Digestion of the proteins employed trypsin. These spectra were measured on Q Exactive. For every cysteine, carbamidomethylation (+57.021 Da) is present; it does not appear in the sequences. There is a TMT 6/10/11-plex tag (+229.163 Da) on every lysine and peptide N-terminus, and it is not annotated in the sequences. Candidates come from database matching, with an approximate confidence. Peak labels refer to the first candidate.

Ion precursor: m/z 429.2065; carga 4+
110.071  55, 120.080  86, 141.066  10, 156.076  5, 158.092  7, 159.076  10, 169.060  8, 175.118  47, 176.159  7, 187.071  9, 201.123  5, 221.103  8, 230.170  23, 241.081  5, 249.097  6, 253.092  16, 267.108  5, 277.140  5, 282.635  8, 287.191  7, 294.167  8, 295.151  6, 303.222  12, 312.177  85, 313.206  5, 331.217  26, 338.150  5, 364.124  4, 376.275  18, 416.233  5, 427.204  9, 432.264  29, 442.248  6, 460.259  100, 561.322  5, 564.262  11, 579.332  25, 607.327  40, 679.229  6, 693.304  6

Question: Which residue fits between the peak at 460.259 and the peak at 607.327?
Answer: The separation is 147.068, consistent with phenylalanine (F) at residue mass 147.068.

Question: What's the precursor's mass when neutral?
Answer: 1712.797 Da. Working: subtract the proton mass 1.00728 from the m/z, then multiply by 4.

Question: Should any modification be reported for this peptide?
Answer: No, none to report.

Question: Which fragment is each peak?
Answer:
460.259 b2
120.080 immonium F
312.177 y2
110.071 immonium H
175.118 y1
607.327 b3
432.264 a2
331.217 b1
579.332 a3
230.170 tag ion
253.092 internal HD
303.222 a1
564.262 y4
159.076 internal EG-CO
427.204 y3
187.071 internal EG
294.167 y2-H2O
282.635 y4(2+)
169.060 internal EG-H2O
158.092 y1-NH3
249.097 internal EH-H2O
295.151 y2-NH3
693.304 y5
442.248 b2-H2O
267.108 internal EH
338.150 y5-H2O(2+)

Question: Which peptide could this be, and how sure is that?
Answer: TEFVEGEEHDHR (99%)

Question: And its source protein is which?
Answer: Kinesin-like protein KIF14 (KIF14, Q15058), residues 583 to 594.

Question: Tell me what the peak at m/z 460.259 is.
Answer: The peak at m/z 460.259 comes from b2, that is, the first 2 residues (TE), charge 1+.